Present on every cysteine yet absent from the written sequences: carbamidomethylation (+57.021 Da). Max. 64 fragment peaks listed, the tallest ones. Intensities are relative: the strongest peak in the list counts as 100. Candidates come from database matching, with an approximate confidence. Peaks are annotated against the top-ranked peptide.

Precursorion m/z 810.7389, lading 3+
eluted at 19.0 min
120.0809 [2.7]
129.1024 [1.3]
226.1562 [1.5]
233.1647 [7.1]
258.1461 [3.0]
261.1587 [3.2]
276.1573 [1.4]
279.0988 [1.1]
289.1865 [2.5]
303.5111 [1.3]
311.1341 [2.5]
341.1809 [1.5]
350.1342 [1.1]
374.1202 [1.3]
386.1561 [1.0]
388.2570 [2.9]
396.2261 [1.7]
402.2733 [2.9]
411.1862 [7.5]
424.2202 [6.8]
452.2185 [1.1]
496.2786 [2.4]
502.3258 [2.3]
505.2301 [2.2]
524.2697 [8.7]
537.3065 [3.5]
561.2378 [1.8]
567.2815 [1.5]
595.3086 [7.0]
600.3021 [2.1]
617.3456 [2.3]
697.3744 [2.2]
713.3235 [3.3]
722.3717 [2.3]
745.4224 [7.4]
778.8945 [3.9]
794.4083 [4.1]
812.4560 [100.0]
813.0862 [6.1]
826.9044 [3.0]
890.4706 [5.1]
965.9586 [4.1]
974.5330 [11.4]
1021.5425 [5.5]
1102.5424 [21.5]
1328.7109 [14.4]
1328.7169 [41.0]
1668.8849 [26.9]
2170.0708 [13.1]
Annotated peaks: 120.0809 -> immonium F, 129.1024 -> y1-H2O, 233.1647 -> a2, 258.1461 -> y2-H2O, 261.1587 -> b2, 276.1573 -> y2, 341.1809 -> internal PKD, 374.1202 -> internal EDE, 502.3258 -> y4, 505.2301 -> b4, 567.2815 -> internal PKDPE, 617.3456 -> y5, 722.3717 -> y12^2, 745.4224 -> y6, 890.4706 -> y15-NH3^2, 974.5330 -> y8, 1328.7109 -> y11, 1668.8849 -> y14, 2170.0708 -> y18
Sequence: FLEDEQPKDPEQTKQDLIEK
Match probability: 99%
Could also be: none in contention
PTMs: none
Explained intensity: 30%
Bond coverage: 10 of 19
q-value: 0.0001
Protein: Uncharacterized protein (CHLRE_06g278195v5, A8J906)
Protein's organism: Chlamydomonas reinhardtii
Neutral mass: 2429.195 Da
Order not fixed by the main ion series: F1-L2, E3-D4, E5-Q6, P7-K8, P10-Q12, T13-K14, E19-K20

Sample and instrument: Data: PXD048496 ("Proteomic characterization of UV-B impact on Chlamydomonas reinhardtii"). Species: Chlamydomonas reinhardtii. Digestion: trypsin. The mass spectrometer was Q Exactive HF.